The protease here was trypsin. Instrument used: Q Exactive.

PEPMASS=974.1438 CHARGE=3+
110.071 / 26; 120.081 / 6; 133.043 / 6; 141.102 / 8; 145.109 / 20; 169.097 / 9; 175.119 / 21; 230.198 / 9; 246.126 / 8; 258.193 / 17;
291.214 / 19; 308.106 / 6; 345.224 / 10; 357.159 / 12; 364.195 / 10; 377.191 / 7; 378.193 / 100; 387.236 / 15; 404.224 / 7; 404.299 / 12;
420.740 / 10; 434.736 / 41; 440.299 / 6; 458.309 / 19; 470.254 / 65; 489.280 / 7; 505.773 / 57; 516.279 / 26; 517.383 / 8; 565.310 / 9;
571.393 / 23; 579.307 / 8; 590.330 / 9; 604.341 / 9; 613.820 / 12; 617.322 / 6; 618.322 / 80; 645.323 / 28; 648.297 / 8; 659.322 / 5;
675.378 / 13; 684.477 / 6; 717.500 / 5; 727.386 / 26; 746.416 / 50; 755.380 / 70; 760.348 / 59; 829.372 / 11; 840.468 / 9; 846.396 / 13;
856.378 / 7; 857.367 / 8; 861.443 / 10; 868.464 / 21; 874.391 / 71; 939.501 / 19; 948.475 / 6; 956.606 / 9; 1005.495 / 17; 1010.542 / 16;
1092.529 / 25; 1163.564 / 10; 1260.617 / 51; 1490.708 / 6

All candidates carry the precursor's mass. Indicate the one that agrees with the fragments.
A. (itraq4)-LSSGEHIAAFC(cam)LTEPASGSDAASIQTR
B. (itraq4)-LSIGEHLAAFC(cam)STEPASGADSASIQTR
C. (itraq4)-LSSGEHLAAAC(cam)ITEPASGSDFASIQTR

Pick A, (itraq4)-LSSGEHIAAFC(cam)LTEPASGSDAASIQTR.

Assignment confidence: 99%
Peak assignments: imm H = 110.071, imm F = 120.081, imm C(cam) = 133.043, PA-28 internal = 141.102, intact tag = 145.109, PA internal = 169.097, y1 = 175.119, a1 = 230.198, b1 = 258.193, FC(cam) internal = 308.106, b2 = 345.224, b6(2+) = 378.193, y3 = 404.224, b7(2+) = 434.736, b8(2+) = 470.254, b4 = 489.280, b9(2+) = 505.773, b10(2+) = 579.307, a5 = 590.330, y5 = 604.341, b5 = 618.322, b11(2+) = 659.322, y6 = 675.378, a6 = 727.386, y7 = 746.416, b6 = 755.380, a7 = 840.468, y8 = 861.443, b7 = 868.464, b8 = 939.501, y9 = 948.475, y10 = 1005.495, b9 = 1010.542, y11 = 1092.529, y12 = 1163.564, y13 = 1260.617, y15 = 1490.708